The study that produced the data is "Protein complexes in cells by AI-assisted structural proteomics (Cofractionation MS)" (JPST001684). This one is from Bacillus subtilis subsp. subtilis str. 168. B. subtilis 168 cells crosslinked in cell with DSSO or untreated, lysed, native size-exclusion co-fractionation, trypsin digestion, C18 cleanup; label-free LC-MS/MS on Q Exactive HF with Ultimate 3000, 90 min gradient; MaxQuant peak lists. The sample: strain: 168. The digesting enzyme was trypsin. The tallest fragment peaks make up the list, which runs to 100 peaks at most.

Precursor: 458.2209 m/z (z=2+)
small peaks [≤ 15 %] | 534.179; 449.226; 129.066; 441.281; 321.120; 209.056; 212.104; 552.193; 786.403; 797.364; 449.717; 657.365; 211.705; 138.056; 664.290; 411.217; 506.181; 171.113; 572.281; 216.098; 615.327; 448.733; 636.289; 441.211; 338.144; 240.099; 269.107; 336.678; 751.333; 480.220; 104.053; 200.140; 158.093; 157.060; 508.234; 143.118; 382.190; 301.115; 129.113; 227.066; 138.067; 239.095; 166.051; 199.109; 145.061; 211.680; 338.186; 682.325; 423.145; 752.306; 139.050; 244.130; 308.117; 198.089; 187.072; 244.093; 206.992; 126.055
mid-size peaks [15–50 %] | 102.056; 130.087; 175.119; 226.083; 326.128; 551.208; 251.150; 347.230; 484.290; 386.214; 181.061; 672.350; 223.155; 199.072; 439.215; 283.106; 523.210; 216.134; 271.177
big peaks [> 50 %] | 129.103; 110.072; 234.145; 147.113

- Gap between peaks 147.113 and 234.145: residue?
  The gap comes to 87.032. The residue that fits is serine (S), residue mass 87.032.

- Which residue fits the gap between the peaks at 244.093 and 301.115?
  That is a gap of 57.022, so it matches glycine (G) (residue mass 57.021).

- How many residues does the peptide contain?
  Residues: 8.

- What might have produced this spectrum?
  ENGMHISK
Conf.: very high

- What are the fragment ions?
  102.056 → a1
104.053 → M immonium
110.072 → H immonium
129.103 → y1-H2O
130.087 → y1-NH3
147.113 → y1
216.098 → a2
216.134 → y2-H2O
223.155 → internal HI-CO
226.083 → b2-H2O
227.066 → b2-NH3
234.145 → y2
244.093 → b2
251.150 → internal HI
269.107 → internal MH
283.106 → b3-H2O
301.115 → b3
326.128 → internal GMH
336.678 → y6++
347.230 → y3
382.190 → internal MHI
439.215 → internal GMHI
484.290 → y4
551.208 → b5-H2O
552.193 → b5-NH3
615.327 → y5
664.290 → b6-H2O
672.350 → y6
752.306 → b7-NH3
786.403 → y7